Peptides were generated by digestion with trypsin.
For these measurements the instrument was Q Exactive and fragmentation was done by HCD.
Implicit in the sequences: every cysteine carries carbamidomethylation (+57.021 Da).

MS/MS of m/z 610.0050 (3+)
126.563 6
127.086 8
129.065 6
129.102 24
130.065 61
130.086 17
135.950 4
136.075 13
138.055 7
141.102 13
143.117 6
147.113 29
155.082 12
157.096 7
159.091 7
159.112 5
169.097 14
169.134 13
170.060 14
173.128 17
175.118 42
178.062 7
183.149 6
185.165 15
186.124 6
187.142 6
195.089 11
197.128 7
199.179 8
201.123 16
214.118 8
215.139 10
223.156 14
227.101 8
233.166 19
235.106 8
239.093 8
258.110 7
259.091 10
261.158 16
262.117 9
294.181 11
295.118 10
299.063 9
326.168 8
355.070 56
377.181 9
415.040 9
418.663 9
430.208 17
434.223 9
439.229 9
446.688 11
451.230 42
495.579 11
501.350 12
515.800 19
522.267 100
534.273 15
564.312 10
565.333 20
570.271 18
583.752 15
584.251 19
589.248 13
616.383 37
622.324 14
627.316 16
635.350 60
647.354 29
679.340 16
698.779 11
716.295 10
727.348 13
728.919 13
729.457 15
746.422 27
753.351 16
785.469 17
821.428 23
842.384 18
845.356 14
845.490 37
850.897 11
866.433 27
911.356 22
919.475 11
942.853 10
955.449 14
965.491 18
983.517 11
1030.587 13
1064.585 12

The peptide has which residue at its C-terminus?
Lysine [K].

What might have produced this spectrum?
1. EELQDRLVVVLCNLK, probability 99%

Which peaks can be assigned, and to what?
- 129.102: y1-H2O
- 130.086: y1-NH3
- 147.113: y1
- 259.091: b2
- 377.181: b6-H2O^2+
- 534.273: y4
- 647.354: y5
- 728.919: y12^2+
- 746.422: y6
- 753.351: b6-H2O
- 845.490: y7
- 866.433: b7-H2O
- 983.517: b8

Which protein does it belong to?
Tyrosine--tRNA ligase, cytoplasmic (Yars1, Q91WQ3), residues 413 to 427.